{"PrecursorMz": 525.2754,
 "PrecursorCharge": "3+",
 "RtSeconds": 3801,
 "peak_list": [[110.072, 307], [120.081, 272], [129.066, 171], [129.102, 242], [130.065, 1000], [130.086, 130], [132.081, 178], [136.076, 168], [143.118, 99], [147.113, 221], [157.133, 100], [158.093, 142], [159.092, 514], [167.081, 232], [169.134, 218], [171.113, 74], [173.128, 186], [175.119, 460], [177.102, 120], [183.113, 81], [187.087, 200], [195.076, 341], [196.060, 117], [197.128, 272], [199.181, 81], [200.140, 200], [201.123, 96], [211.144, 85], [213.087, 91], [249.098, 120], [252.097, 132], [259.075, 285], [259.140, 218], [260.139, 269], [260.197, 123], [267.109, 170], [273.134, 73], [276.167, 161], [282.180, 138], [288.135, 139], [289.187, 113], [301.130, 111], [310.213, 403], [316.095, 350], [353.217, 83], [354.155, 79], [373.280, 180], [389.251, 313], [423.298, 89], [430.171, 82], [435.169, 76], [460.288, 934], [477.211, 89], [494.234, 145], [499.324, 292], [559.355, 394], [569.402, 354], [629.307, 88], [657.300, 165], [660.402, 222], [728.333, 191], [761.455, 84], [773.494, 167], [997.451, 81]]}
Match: NLEHYAWTVALTR
Confidence: confident
Theoretical neutral mass: 1572.8049 Da | Error: -0.3 ppm | Share of listed intensity explained: 37% | Cleavages seen: 9 of 12 | Order not shown by the fragments: N1-H4
Peak assignments: 110.072 imm(H), 136.076 imm(Y), 158.093 y1-17, 159.092 imm(W), 175.119 y1, 200.140 a2, 259.140 y2-17, 276.167 y2, 389.251 y3, 430.171 internal EHY, 460.288 y4, 477.211 b4-17, 494.234 b4, 559.355 y5, 629.307 a5, 657.300 b5, 660.402 y6, 728.333 b6, 997.451 b8-18

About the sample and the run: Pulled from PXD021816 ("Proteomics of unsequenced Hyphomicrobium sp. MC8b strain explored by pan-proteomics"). organism=Hyphomicrobium sp. MC8b. Sample conditions: strain: MC8b; material: cells; medium: mineral minimal medium; time: exponential phase; genome: PRJEB40967. Proteolytic enzyme: trypsin. Instrument = Q Exactive HF.